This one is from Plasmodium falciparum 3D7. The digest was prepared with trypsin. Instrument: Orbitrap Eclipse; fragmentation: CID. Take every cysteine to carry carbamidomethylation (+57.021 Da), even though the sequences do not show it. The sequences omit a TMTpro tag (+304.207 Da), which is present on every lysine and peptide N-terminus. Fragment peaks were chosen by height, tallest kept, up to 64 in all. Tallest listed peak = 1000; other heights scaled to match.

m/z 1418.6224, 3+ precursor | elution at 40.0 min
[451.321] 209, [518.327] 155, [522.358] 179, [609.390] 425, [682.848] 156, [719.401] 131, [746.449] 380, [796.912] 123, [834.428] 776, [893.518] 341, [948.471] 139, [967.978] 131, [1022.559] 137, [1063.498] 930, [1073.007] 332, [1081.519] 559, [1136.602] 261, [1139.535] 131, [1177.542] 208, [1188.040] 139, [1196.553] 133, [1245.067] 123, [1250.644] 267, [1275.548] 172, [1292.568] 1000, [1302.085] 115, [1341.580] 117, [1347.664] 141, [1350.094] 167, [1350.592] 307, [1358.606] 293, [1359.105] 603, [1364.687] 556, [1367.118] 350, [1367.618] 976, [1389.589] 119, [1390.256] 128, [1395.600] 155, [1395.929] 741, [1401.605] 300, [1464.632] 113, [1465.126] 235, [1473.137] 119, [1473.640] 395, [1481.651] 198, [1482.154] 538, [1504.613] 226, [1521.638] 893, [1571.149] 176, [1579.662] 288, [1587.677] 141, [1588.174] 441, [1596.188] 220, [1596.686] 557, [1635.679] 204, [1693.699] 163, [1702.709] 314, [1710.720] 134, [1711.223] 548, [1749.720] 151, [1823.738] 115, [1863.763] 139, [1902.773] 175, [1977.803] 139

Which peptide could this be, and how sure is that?
NVSNDNDNDNDNNNNDNNNNNNINNNEFHSAK
Est. probability: 0.99

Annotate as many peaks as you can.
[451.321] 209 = y1, [518.327] 155 = b2, [522.358] 179 = y2, [609.390] 425 = y3, [682.848] 156 = y9^2+, [719.401] 131 = b4, [746.449] 380 = y4, [796.912] 123 = ?, [834.428] 776 = b5, [893.518] 341 = y5, [948.471] 139 = b6, [967.978] 131 = ?, [1022.559] 137 = y6, [1063.498] 930 = b7, [1073.007] 332 = y16-17^2+, [1081.519] 559 = y16^2+, [1136.602] 261 = y7, [1139.535] 131 = ?, [1177.542] 208 = b8, [1188.040] 139 = ?, [1196.553] 133 = ?, [1245.067] 123 = ?, [1250.644] 267 = y8, [1275.548] 172 = b9-17, [1292.568] 1000 = b9, [1302.085] 115 = ?, [1341.580] 117 = ?, [1347.664] 141 = y9-17, [1350.094] 167 = ?, [1350.592] 307 = ?, [1358.606] 293 = y21-17^2+, [1359.105] 603 = y21-17^2+ 13C, [1364.687] 556 = y9, [1367.118] 350 = y21^2+, [1367.618] 976 = y21^2+ 13C, [1389.589] 119 = b10-17, [1390.256] 128 = ?, [1395.600] 155 = ?, [1395.929] 741 = ?, [1401.605] 300 = ?, [1464.632] 113 = ?, [1465.126] 235 = ?, [1473.137] 119 = y23-17^2+, [1473.640] 395 = y23-17^2+ 13C, [1481.651] 198 = y23^2+, [1482.154] 538 = y23^2+ 13C, [1504.613] 226 = b11-17, [1521.638] 893 = b11, [1571.149] 176 = ?, [1579.662] 288 = ?, [1587.677] 141 = y25-17^2+, [1588.174] 441 = y25-17^2+ 13C, [1596.188] 220 = y25^2+, [1596.686] 557 = y25^2+ 13C, [1635.679] 204 = b12, [1693.699] 163 = ?, [1702.709] 314 = ?, [1710.720] 134 = y27^2+, [1711.223] 548 = ?, [1749.720] 151 = b13, [1823.738] 115 = ?, [1863.763] 139 = b14, [1902.773] 175 = ?, [1977.803] 139 = b15